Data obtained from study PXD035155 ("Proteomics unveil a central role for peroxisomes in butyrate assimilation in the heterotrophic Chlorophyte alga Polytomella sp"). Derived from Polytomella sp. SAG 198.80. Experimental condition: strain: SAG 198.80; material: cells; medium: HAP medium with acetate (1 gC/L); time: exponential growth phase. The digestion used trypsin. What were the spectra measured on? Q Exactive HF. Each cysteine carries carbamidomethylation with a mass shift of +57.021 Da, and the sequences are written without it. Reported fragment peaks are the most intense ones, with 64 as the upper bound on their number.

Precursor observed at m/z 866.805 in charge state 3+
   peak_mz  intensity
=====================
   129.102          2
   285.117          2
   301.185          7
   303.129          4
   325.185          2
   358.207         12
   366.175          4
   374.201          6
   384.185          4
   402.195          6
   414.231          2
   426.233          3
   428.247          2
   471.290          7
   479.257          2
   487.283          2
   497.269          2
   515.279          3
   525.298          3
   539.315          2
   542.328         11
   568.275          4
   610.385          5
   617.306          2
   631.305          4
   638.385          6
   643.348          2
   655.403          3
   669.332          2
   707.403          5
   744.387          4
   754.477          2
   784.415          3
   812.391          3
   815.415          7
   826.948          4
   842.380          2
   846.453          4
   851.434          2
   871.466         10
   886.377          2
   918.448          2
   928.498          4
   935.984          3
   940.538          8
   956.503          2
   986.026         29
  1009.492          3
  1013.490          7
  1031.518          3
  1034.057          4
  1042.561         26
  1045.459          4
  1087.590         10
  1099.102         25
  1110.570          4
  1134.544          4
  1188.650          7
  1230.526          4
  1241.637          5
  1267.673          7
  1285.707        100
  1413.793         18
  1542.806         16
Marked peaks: 301.185 [y(3)], 358.207 [y(4)], 471.290 [y(5)], 542.328 [y(6)], 655.403 [y(7)], 754.477 [y(8)], 940.538 [y(10)], 1087.590 [y(11)], 1188.650 [y(12)], 1285.707 [y(13)], 643.348 [y(13)++], 1413.793 [y(14)], 707.403 [y(14)++], 871.466 [y(17)++], 986.026 [y(19)++], 1042.561 [y(20)++], 1099.102 [y(21)++], 303.129 [b(4)], 402.195 [b(5)], 515.279 [b(6)], 928.498 [b(10)], 129.102 [y(1)-H2O], 525.298 [y(6)-NH3], 638.385 [y(7)-NH3], 826.948 [y(16)-H2O++], 1034.057 [y(20)-NH3++], 285.117 [b(4)-H2O], 384.185 [b(5)-H2O], 497.269 [b(6)-H2O], 374.201 [a(5)], 487.283 [a(6)], 325.185 [int. LGPG], 414.231 [int. LTQA], 631.305 [int. PTFGEV]
Proposed sequence: STGGVILTQAQEKPTFGEVIALGPGK, probability 0.99
Modified residues: none
Calculated mass: 2597.4065 Da
Intensity explained: 74%
Backbone bonds with an ion: 17 of 25
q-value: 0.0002
Neutral mass: 2597.393 Da